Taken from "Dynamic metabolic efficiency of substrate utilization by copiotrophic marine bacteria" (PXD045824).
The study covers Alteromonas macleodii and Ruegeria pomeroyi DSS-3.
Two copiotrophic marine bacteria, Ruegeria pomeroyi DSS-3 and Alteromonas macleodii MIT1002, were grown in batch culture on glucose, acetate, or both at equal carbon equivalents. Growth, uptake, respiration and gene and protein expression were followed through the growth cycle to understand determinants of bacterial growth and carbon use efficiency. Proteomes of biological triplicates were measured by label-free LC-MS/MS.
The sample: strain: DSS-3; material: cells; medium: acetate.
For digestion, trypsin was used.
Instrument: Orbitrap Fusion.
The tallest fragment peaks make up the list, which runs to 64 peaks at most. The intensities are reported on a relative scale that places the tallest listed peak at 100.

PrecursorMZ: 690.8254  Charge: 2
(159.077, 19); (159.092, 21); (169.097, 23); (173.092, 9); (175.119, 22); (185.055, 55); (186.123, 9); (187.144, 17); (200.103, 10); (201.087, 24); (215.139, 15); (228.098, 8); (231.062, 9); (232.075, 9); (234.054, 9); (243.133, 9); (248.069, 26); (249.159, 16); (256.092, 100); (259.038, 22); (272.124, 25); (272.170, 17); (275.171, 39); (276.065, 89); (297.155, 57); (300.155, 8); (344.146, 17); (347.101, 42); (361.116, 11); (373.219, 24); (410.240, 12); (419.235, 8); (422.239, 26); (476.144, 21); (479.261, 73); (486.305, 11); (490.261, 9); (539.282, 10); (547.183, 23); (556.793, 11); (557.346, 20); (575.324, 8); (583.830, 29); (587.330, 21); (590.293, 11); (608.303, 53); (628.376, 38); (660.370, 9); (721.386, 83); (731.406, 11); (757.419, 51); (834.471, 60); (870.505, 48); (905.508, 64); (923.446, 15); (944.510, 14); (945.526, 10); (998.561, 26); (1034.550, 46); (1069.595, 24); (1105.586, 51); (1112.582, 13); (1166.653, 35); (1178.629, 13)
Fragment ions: y3 +GAK 275.171, y4 +F 422.239, y5 +G 479.261, y6 +E 608.303, y7 +L 721.386, y8 +I 834.471, y9 +A 905.508, y10 +E 1034.550, y11 +A 1105.586, b2 +DC[+57.0215] 276.065, b3 +A 347.101, b4 +E 476.144, b5 +A 547.183, y6-H2O 590.293, a2 248.069, internal-AE-CO 173.092, internal-AE 201.087, internal-LE-CO 215.139, internal-C[+57.0215]A 232.075, internal-LE 243.133, internal-AEA 272.124, internal-LEG 300.155, internal-C[+57.0215]AE 361.116
Suggested sequence: DC[+57.0215]AEAILEGFGAK, probability 0.99
PTMs: carbamidomethylation on C2
Formula: C59H93N15O21S
Calculated monoisotopic mass: 1379.6391 Da
Precursor mass error: -2.1 ppm
Matched intensity: 48%
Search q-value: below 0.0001
Protein match: Glutamate synthase, small subunit (gltD, Q5LLZ4)
Residues: 459-471
Protein's organism: Ruegeria pomeroyi
Neutral mass: 1379.636 Da
Stretches of unproven order: D1-C2, G11-K13